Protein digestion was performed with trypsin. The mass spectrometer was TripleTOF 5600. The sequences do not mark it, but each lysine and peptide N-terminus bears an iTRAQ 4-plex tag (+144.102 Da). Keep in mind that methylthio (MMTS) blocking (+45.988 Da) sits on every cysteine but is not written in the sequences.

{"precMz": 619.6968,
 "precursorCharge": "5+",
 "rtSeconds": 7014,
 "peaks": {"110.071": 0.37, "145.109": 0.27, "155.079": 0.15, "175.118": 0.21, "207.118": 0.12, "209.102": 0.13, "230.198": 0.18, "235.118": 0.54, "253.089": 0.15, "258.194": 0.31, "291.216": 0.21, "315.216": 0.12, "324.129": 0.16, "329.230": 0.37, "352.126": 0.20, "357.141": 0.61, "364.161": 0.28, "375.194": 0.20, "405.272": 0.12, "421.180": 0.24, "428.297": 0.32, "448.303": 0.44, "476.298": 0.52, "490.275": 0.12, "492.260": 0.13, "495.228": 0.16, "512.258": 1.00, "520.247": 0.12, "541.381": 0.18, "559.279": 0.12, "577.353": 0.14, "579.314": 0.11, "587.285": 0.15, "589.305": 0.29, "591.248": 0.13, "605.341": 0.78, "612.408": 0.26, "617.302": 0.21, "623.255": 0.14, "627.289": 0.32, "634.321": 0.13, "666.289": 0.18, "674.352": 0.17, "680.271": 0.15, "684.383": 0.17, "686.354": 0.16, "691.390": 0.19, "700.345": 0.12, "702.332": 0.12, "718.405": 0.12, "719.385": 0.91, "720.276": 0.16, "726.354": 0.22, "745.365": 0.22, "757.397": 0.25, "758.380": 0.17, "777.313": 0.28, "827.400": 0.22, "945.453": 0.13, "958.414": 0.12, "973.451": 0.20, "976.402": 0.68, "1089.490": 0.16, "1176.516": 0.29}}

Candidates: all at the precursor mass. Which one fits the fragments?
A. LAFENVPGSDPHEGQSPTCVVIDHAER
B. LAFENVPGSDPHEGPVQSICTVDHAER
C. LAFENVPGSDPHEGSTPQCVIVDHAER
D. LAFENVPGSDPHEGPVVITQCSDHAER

LAFENVPGSDPHEGPVQSICTVDHAER, choice B.

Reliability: 99%
Ions assigned: 175.118 y1, 375.194 y3, 512.258 y4, 627.289 y5, 726.354 y6, 827.400 y7, 976.402 y8, 1089.490 y9, 1176.516 y10, 702.332 y12²⁺, 258.194 b1, 329.230 b2, 476.298 b3, 605.341 b4, 719.385 b5, 495.228 y4-NH3, 230.198 a1, 448.303 a3, 691.390 a5, 209.102 int(HA), 235.118 int(PH), 324.129 int(HEG), 357.141 int(PGSD), 364.161 int(PHE), 421.180 int(PHEG), 591.248 int(PGSDPH), 617.302 int(PHEGPV), 110.071 H immonium, 145.109 cleaved tag